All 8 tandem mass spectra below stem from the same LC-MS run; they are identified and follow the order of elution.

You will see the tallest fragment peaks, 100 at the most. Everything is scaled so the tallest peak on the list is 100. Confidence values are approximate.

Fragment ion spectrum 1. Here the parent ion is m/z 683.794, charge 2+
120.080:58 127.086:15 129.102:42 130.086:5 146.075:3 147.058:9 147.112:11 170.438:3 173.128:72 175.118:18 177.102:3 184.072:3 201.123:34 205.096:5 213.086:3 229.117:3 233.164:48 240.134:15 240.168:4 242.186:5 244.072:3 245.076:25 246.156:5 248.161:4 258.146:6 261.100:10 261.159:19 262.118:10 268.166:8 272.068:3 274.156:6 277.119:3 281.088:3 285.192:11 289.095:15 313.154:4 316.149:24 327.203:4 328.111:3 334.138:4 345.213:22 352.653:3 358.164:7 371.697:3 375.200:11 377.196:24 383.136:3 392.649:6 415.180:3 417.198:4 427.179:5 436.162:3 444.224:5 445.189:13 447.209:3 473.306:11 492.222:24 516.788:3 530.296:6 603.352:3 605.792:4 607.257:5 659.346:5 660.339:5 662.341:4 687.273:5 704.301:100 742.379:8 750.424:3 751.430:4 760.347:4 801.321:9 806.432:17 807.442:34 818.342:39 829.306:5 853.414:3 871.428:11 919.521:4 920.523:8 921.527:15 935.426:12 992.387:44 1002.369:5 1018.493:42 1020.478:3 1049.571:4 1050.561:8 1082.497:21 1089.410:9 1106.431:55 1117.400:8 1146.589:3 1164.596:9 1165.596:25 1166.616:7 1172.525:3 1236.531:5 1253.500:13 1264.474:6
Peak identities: 175.118 is y1, 246.156 is y2, 377.196 is y3, 492.222 is y4, 704.301 is y6, 352.653 is y6++, 818.342 is y7, 992.387 is y8, 1106.431 is y9, 1253.500 is y10, 261.159 is b2, 375.200 is b3, 760.347 is b6, 687.273 is y6-NH3, 801.321 is y7-NH3, 1089.410 is y9-NH3, 233.164 is a2, 328.111 is int(PDD), 436.162 is int(FNC[+71.0371]), 120.080 is Imm-F
Best candidate: IFNC[+71.0371]NPDDMAR (confidence 90%)
Likely interfering peptide: SLDEIGFEKPTK, 2+, precursor 682.36. Ions: 147.112 is y1, 201.123 is b2, 248.161 is y2, 316.149 is b3, 345.213 is y3, 445.189 is b4, 473.306 is y4, 919.521 is y8

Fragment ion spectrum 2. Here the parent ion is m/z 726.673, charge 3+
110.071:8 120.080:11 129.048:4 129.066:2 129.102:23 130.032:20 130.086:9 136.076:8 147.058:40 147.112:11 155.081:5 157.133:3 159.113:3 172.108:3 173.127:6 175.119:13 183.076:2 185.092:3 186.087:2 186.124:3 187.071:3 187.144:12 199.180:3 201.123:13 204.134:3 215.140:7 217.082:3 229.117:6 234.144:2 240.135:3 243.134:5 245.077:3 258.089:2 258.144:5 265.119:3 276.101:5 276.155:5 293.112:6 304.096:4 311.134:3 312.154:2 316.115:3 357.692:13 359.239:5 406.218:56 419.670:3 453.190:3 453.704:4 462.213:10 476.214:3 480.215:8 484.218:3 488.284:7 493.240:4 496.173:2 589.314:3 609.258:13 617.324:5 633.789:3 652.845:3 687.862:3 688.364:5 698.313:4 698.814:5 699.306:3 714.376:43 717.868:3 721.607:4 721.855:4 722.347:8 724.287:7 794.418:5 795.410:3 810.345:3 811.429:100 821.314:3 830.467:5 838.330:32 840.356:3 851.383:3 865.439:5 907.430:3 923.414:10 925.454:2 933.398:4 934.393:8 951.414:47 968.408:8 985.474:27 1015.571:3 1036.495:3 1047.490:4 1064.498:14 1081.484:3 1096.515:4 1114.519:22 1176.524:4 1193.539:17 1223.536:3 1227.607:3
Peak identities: 175.119 is y1, 359.239 is y3, 488.284 is y4, 617.324 is y5, 714.376 is y6, 357.692 is y6++, 811.429 is y7, 406.218 is y7++, 985.474 is y8, 493.240 is y8++, 1114.519 is y9, 1227.607 is y10, 480.215 is b4, 609.258 is b5, 724.287 is b6, 838.330 is b7, 419.670 is b7++, 951.414 is b8, 476.214 is b8++, 1064.498 is b9, 1193.539 is b10, 1096.515 is y9-H2O, 462.213 is b4-H2O, 933.398 is b8-H2O, 934.393 is b8-NH3, 1176.524 is b10-NH3, 923.414 is a8, 201.123 is int(DI-CO), 215.140 is int(LE-CO), 217.082 is int(ED-CO), 229.117 is int(DI), 243.134 is int(LE), 245.077 is int(ED), 276.101 is int(EC[+71.0371]-CO), 304.096 is int(EC[+71.0371]), 496.173 is int(HEDN), 110.071 is Imm-H
Best candidate: NDIHEDNLLEC[+71.0371]PPEELAR (confidence 90%)

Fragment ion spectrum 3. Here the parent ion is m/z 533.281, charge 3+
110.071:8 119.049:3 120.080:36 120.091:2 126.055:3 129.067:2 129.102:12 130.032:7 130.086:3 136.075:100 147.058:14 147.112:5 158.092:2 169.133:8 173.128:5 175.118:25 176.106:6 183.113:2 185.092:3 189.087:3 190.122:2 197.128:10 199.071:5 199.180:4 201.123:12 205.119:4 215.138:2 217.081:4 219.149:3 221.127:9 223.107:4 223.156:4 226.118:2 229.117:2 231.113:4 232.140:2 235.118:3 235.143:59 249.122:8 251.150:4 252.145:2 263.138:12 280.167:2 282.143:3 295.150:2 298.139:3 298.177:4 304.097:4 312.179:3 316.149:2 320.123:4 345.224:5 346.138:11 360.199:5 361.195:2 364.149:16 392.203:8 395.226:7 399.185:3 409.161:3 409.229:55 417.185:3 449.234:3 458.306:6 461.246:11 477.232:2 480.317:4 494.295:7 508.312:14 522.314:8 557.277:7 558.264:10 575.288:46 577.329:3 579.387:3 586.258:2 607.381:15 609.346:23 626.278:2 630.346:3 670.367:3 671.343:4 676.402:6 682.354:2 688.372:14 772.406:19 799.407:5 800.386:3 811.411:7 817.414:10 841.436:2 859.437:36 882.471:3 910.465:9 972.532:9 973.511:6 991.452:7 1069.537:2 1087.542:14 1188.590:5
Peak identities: 175.118 is y1, 360.199 is y3, 461.246 is y4, 575.288 is y5, 688.372 is y6, 817.414 is y7, 991.452 is y8, 197.128 is b2, 494.295 is b5, 607.381 is b6, 910.465 is b8, 158.092 is y1-NH3, 557.277 is y5-H2O, 558.264 is y5-NH3, 670.367 is y6-H2O, 671.343 is y6-NH3, 799.407 is y7-H2O, 800.386 is y7-NH3, 169.133 is a2, 579.387 is a6, 882.471 is a8, 280.167 is int(PSL-H2O), 282.143 is int(PPS), 298.177 is int(PSL), 395.226 is int(PPSL), 508.312 is int(PPSLL), 682.354 is int(PPSLLC[+71.0371])
Best candidate: VPPSLLC[+71.0371]EINTNAR (confidence 90%)
Likely interfering peptide: YVFTDISYSIPHR, 3+, precursor 533.27. Ions: 263.138 is b2, 312.179 is y2, 409.229 is y3, 522.314 is y4, 609.346 is y5, 626.278 is b5, 772.406 is y6, 859.437 is y7, 1188.590 is y10

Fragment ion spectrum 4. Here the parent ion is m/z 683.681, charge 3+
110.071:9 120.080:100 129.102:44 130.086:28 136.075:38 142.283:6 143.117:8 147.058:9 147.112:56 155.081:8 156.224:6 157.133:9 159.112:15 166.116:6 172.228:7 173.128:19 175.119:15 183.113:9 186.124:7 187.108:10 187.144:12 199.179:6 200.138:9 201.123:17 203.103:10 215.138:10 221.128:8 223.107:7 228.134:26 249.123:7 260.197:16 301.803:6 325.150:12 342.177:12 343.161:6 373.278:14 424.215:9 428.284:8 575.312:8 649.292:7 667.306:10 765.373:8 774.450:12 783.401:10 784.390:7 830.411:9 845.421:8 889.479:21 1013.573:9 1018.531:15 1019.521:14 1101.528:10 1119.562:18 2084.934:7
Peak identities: 147.112 is y1, 260.197 is y2, 373.278 is y3, 187.144 is y3++, 774.450 is y6, 889.479 is y7, 1018.531 is y8, 1119.562 is y9, 228.134 is b2, 342.177 is b3, 783.401 is b8, 129.102 is y1-H2O, 130.086 is y1-NH3, 845.421 is y15-H2O++, 325.150 is b3-NH3, 667.306 is b7-NH3, 200.138 is a2, 155.081 is int(PG), 173.128 is int(TV-CO), 183.113 is int(TV-H2O), 201.123 is int(TV), 221.128 is int(FT-CO), 249.123 is int(FT), 343.161 is int(PGST), 120.080 is Imm-F
Best candidate: LNNPGSTVFTEDC[+71.0371]NILLK (confidence 90%)

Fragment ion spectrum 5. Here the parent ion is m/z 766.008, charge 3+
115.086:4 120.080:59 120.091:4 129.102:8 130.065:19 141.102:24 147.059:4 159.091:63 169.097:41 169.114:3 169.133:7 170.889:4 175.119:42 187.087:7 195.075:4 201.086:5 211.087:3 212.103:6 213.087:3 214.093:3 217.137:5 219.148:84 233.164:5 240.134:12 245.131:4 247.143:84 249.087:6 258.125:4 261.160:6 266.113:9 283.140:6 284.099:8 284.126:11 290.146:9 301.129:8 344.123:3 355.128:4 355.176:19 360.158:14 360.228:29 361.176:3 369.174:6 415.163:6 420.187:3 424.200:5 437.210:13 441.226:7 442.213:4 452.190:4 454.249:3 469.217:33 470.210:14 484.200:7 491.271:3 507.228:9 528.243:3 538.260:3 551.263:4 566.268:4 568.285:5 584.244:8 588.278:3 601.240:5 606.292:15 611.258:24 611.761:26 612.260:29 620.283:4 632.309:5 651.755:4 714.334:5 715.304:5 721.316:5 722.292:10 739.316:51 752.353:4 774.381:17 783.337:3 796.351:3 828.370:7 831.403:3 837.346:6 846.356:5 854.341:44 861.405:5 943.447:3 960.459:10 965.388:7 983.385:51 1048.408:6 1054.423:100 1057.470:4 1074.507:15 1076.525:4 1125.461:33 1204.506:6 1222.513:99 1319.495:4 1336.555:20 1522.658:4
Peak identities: 175.119 is y1, 290.146 is y2, 437.210 is y3, 611.258 is y4, 739.316 is y5, 854.341 is y6, 983.385 is y7, 1054.423 is y8, 1125.461 is y9, 1222.513 is y10, 611.761 is y10++, 1336.555 is y11, 247.143 is b2, 360.228 is b3, 491.271 is b4, 606.292 is b5, 774.381 is b7, 960.459 is b8, 1074.507 is b9, 420.187 is y3-NH3, 721.316 is y5-H2O, 722.292 is y5-NH3, 1204.506 is y10-H2O, 837.346 is y14-NH3++, 588.278 is b5-H2O, 1057.470 is b9-NH3, 219.148 is a2, 141.102 is int(PA-CO), 169.097 is int(PA), 201.086 is int(AE), 212.103 is int(NP), 213.087 is int(DP), 217.137 is int(LM-CO), 233.164 is int(FL-CO), 240.134 is int(PAA), 245.131 is int(LM), 258.125 is int(AW), 261.160 is int(FL), 283.140 is int(NPA), 301.129 is int(WN), 355.176 is int(PAW), 360.158 is int(LMD), 369.174 is int(PAAE), 415.163 is int(MDPA), 469.217 is int(PAWN), 484.200 is int(PAAED), 507.228 is int(FLMD), 566.268 is int(PAWNP), 612.260 is int(PAAEDQ), 120.080 is Imm-F, 159.091 is Imm-W
Best candidate: VFLMDPAWNPAAEDQC[+71.0371]FDR (confidence 90%)

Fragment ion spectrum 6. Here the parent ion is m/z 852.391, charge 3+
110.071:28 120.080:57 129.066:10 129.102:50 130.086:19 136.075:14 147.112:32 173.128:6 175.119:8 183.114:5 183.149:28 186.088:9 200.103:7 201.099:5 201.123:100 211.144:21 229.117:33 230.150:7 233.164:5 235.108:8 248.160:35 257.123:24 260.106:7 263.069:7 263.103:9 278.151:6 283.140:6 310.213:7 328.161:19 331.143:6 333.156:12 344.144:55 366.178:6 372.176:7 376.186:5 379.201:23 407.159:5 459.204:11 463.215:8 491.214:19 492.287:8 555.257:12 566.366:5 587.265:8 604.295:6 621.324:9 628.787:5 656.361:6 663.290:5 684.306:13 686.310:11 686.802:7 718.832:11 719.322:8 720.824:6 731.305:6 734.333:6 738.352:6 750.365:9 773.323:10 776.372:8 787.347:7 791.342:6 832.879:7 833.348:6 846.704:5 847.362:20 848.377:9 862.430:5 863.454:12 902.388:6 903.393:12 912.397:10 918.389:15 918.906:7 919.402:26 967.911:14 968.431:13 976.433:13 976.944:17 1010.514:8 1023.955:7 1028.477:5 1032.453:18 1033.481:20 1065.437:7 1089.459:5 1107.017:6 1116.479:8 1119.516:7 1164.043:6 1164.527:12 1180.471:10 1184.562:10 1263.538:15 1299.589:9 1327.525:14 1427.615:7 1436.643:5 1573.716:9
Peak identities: 147.112 is y1, 248.160 is y2, 379.201 is y3, 492.287 is y4, 621.324 is y5, 750.365 is y6, 863.454 is y7, 1010.514 is y8, 1184.562 is y9, 1299.589 is y10, 1436.643 is y11, 718.832 is y11++, 912.397 is y14++, 976.433 is y15++, 1164.043 is y18++, 229.117 is b2, 344.144 is b3, 491.214 is b4, 604.295 is b5, 1119.516 is b9, 628.787 is b10++, 686.310 is b11++, 773.323 is b12++, 903.393 is b14++, 967.911 is b15++, 1032.453 is b16++, 129.102 is y1-H2O, 130.086 is y1-NH3, 230.150 is y2-H2O, 1023.955 is b16-NH3++, 201.123 is a2, 463.215 is a4, 846.704 is p-NH3+++, 235.108 is int(DF-CO), 263.103 is int(DF), 372.176 is int(LEE), 376.186 is int(IDF), 110.071 is Imm-H, 120.080 is Imm-F
Best candidate: DIDFLKEEEHDC[+71.0371]FLEEIMTK (confidence 90%)

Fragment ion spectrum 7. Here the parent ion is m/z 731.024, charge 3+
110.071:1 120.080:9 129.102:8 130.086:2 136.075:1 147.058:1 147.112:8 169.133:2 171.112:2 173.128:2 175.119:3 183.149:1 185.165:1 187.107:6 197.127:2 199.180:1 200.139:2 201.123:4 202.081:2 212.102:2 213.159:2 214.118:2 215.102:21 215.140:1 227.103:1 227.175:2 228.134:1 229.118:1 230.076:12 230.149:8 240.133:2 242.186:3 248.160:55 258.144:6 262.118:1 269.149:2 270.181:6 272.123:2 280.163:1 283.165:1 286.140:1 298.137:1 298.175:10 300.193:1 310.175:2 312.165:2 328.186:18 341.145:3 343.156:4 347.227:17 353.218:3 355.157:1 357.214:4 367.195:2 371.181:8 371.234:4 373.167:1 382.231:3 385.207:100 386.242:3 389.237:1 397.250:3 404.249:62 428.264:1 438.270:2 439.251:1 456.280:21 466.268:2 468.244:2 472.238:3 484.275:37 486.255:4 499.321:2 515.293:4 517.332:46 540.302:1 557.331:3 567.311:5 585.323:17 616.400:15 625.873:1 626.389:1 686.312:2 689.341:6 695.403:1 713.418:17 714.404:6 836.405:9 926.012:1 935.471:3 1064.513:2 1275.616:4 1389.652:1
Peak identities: 175.119 is y1, 428.264 is y4, 515.293 is y5, 689.341 is y6, 836.405 is y7, 935.471 is y8, 468.244 is y8++, 1064.513 is y9, 1275.616 is y11, 1389.652 is y12, 230.076 is b2, 343.156 is b3, 312.165 is y3-NH3, 686.312 is b7-NH3, 202.081 is a2, 120.080 is Imm-F
Best candidate: DNLFGGVVNPNEVFC[+71.0371]SVPGR (confidence 90%)

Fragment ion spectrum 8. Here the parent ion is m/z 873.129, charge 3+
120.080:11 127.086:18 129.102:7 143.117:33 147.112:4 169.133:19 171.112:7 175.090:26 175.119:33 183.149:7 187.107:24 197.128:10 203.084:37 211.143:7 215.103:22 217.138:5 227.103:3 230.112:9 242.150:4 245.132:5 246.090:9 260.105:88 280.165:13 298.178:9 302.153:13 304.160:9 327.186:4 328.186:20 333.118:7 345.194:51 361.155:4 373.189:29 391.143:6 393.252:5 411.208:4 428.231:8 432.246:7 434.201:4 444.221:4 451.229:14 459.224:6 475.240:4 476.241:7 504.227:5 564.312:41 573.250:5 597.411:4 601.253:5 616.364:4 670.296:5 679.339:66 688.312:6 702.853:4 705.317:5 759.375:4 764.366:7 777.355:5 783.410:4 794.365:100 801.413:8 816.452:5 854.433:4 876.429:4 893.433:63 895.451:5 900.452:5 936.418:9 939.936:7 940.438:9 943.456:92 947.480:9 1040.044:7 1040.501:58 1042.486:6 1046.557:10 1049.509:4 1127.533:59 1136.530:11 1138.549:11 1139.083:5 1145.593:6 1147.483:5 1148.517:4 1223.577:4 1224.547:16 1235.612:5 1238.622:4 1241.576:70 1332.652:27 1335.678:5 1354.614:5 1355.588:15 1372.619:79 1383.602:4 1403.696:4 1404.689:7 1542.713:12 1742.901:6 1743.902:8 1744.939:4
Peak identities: 147.112 is y1, 432.246 is y4, 616.364 is y6, 816.452 is y8, 947.480 is y9, 1046.557 is y10, 1145.593 is y22++, 129.102 is y1-H2O, 564.312 is y11-H2O++, 197.128 is b2-H2O, 120.080 is Imm-F
Best candidate: LTLGKPLGEGC[+71.0371]FGQVVMAEAIGIDK (confidence 90%)

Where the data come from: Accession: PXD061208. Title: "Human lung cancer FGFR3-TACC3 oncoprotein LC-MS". Sample origin: Homo sapiens. Recorded for this sample: strain: A549; material: cell lysate immunoprecipitate; genotype: FGFR3 overexpression; extract: anti-FLAG immunoprecipitation. Protease: trypsin. The instrument in this experiment was Orbitrap Exploris 480; ions were fragmented by HCD.